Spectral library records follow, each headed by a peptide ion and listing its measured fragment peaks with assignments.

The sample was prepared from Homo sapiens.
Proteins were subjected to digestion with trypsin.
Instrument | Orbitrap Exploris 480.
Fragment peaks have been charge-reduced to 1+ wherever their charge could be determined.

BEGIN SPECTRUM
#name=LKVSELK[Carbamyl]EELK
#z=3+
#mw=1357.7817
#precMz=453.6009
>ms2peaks
672.360   100 <y5-NH3+>
518.285   97 <y4+>
721.374   62
557.332   55 <b5+>
147.114   45 <y1+>
260.198   45 <y2+>
157.134   39
608.290   32
1202.706   30
670.417   29 <b6+>
500.274   28 <y4-H2O+>
159.093   27
160.044   27
785.445   26 <y6-NH3+>
646.379   26
1315.790   25
1074.609   25
242.187   25 <b2+>
1228.686   24 <y10-NH3+>
658.391   23
185.130   23
537.269   20
689.387   19 <y5+>
1210.675   18
624.406   18
975.544   18
706.321   17
201.125   16
389.244   15 <y3+>
720.374   15
371.232   15 <y3-H2O+>
390.196   15
759.453   14
607.289   14
687.443   14
472.242   13
545.305   13
642.424   13 <a6+>
1001.523   12 <y8-NH3+>
175.120   12
261.026   11
444.250   11 <int(KVSE)>
620.306   11
1100.592   11 <y9-NH3+>
1297.778   10
259.094   9 <int(EE)>
520.254   9
444.770   9
187.088   9
677.409   9
341.257   9 <b3+>
155.083   8
256.167   8
221.130   8
176.021   8
507.224   8
539.328   8
1245.708   8 <y10+>
669.431   8
316.152   8 <int(VSE)>
607.392   8
260.043   8
405.230   7
413.169   7
END SPECTRUM
Probability correct: 90%

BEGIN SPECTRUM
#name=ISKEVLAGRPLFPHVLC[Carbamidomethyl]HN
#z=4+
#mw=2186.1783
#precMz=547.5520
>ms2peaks
2187.195   100 <parent+>
2074.117   64 <y18+>
1095.556   51
1987.080   45 <y17+>
923.452   39
1858.988   35 <y16+>
1630.872   23 <y14+>
1623.745   23
1729.942   22 <y15+>
1517.788   20 <y13+>
177.103   20
1377.820   19
1464.851   18
2224.090   17
178.054   16
740.373   16
2123.047   13
1311.794   13 <b12+>
627.287   13
1840.981   12 <y16-H2O+>
2171.199   12
201.125   11 <b2+>
686.381   10
876.419   10 <y7+>
216.136   10
1545.901   10 <b14+>
692.718   9
642.297   9
173.129   9 <a2+>
995.502   8
2027.155   8
1970.056   8 <y17-NH3+>
1975.978   8
454.306   6
270.122   6 <y2+>
205.098   6
175.120   6
967.506   6
1517.911   6 <a14+>
686.387   6
782.488   5
1076.543   5
866.461   5
185.166   5
232.142   5
519.045   5
543.238   5 <y4+>
1972.083   4
543.332   4
723.885   4 <y12++>
1420.733   4
693.040   4
636.286   4
430.147   4
356.165   4
621.009   4
159.078   4
512.257   4
2059.124   4
1408.846   4 <b13+>
582.863   4 <b11++>
160.044   4
461.728   4
1870.922   4
END SPECTRUM
Probability correct: 99%

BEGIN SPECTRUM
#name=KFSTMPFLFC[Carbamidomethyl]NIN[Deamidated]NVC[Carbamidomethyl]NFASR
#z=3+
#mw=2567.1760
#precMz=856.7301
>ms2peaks
1082.474   100 <y9+>
952.500   37 <b8+>
1929.968   32
754.333   31 <y6+>
1085.681   21
853.405   21 <y7+>
967.448   20 <y8+>
1099.571   20 <b9+>
1486.722   20 <b12+>
839.417   20 <b7+>
1195.559   20 <y10+>
595.293   19 <b5+>
1373.646   18 <b11+>
1309.595   15 <y11+>
1327.811   13
2002.013   11
1167.580   10
1196.587   9
1469.648   9
594.304   9 <y5+>
333.189   9 <y3+>
1198.781   9
1009.528   8
1259.603   7 <b10+>
275.082   7 <int(C[Carbamidomethyl]N)>
301.190   7
262.152   7 <y2+>
771.528   7
779.363   6 <int(PFLFC[Carbamidomethyl]N)>
677.327   6
577.277   6
1974.931   6
1065.439   6 <y9-NH3+>
480.260   6 <y4+>
201.125   6
199.182   5
1247.608   5
513.265   5
892.445   5
1007.489   5
245.129   5 <y2-NH3+>
285.158   5
1452.604   5 <y12-NH3+>
972.517   5
358.216   5 <int(PFL)>
850.411   5
1081.537   5
1619.807   4
200.140   4
1096.517   4
1038.491   4
308.108   4 <int(FC[Carbamidomethyl])>
878.486   4
915.495   4
422.149   4 <int(FC[Carbamidomethyl]N)>
626.353   4
356.234   4
998.641   4
178.053   4
1956.924   4
835.426   4
1119.583   4
458.309   4
1037.454   4
END SPECTRUM
Probability correct: 95%